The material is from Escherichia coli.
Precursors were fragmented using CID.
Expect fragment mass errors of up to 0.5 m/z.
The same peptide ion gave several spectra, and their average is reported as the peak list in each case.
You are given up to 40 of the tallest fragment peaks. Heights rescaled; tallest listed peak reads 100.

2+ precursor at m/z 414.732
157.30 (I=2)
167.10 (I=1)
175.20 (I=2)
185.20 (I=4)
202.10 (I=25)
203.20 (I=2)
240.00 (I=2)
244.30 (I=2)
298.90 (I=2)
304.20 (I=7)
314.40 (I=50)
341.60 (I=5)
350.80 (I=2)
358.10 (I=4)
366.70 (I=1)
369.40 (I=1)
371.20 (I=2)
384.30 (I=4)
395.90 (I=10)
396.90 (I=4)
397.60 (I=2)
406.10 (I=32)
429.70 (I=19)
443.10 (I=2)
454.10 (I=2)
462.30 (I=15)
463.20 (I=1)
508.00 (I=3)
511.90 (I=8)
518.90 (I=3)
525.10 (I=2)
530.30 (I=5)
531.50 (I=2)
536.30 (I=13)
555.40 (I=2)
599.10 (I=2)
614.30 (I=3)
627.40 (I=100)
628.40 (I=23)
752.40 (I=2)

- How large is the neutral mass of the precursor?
  The value is 827.449 Da, the product of (m/z − 1.00728) and 2.

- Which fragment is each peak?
  * 304.20 = y(2)
* 530.30 = y(4)
* 627.40 = y(5)
* 314.40 = y(5)++
* 202.10 = b(2)
* 185.20 = b(2)-NH3
* 384.30 = a(4)
* 406.10 = parent-H2O++
* 628.40 = y(5) 13C

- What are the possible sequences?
  SNPLIER [confident]

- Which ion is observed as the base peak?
  m/z 627.40 = y(5); the last 5 residues (PLIER), charge 1+.

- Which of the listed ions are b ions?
  b2.

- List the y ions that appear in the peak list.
  y2, y4 and y5.

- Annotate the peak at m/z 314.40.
  Ion y(5)++ is the peak at m/z 314.40: the last 5 residues (PLIER), charge 2+.